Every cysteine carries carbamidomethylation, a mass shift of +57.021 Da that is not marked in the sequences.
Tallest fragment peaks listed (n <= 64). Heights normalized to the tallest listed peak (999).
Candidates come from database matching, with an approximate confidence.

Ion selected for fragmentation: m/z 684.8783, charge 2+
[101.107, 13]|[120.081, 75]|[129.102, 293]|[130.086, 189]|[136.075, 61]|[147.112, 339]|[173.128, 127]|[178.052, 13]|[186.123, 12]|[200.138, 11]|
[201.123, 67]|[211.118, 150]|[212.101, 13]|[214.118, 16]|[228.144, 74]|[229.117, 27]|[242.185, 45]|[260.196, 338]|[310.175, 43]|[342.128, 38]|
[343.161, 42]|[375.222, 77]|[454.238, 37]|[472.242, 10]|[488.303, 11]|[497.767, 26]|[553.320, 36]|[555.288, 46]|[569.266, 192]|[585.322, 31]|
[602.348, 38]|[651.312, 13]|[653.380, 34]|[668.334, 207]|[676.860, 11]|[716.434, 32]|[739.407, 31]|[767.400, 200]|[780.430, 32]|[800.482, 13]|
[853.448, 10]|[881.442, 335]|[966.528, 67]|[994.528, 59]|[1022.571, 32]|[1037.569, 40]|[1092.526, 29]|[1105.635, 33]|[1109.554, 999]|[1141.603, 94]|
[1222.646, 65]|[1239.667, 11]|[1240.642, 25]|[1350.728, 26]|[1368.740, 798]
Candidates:
1. ARPEDVVNLDLK (99%)
Mods: none
Calculated monoisotopic mass: 1367.7409 Da
Error: +0.9 ppm
Share of listed intensity explained: 88%
Bonds covered: 9 of 11
From protein: Beta-parvin (PARVB, Q9HBI1)
Position in protein: 336-347
Neutral mass: 1367.742 Da
Residues whose order the peaks leave open: A1-R2, P3-E4
Identified fragments: 101.107 is imm K; 129.102 is y1-H2O; 130.086 is y1-NH3; 147.112 is y1; 186.123 is int VN-CO; 201.123 is int LD-CO; 211.118 is b2-NH3; 214.118 is int VN; 228.144 is b2; 229.117 is int LD; 242.185 is y2-H2O; 260.196 is y2; 342.128 is int PED; 343.161 is int NLD; 375.222 is y3; 454.238 is b4; 488.303 is y4; 497.767 is b9^2+; 555.288 is b10^2+; 569.266 is b5; 585.322 is y5-NH3; 602.348 is y5; 651.312 is b6-NH3; 668.334 is b6; 739.407 is a7; 767.400 is b7; 800.482 is y7; 853.448 is a8; 881.442 is b8; 966.528 is a9; 994.528 is b9; 1092.526 is b10-NH3; 1109.554 is b10; 1141.603 is y10; 1222.646 is b11; 1368.740 is precursor

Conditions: Material from Homo sapiens was analysed. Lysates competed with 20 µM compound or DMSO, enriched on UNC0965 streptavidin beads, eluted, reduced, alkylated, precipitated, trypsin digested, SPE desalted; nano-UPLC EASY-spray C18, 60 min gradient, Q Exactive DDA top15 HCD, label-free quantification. Conditions of this sample: strain: peripheral blood mononuclear cells; material: whole cell lysate; extract: affinity pull-down on immobilised UNC0965 (biotinylated UNC0638). Proteolysis: trypsin. Spectrometer: Q Exactive. Multiply charged fragments may be listed at their singly charged m/z, since the data were charge-deconvoluted.